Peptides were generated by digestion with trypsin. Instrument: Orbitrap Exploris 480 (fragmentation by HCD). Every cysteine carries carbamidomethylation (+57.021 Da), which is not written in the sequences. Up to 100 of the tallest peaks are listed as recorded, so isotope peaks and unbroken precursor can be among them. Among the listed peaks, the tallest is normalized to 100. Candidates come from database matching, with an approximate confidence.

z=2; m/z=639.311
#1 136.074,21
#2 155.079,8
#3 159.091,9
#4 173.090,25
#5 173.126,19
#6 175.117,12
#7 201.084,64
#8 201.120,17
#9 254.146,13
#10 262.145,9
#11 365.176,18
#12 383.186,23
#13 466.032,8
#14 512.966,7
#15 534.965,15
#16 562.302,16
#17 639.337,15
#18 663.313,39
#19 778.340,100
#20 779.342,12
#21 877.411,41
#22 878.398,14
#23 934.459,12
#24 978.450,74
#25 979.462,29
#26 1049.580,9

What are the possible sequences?
1. EAVTVDCLQSR [99%]

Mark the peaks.
ion	m/z
a(2)+	173.090
internal VT-CO	173.126
y(1)+	175.117
b(2)+	201.084
internal VT	201.120
y(2)+	262.145
b(4)-H2O+	383.186
y(5)+	663.313
y(6)+	778.340
y(6)+ isotope	779.342
y(7)+	877.411
y(8)+	978.450
y(8)+ isotope	979.462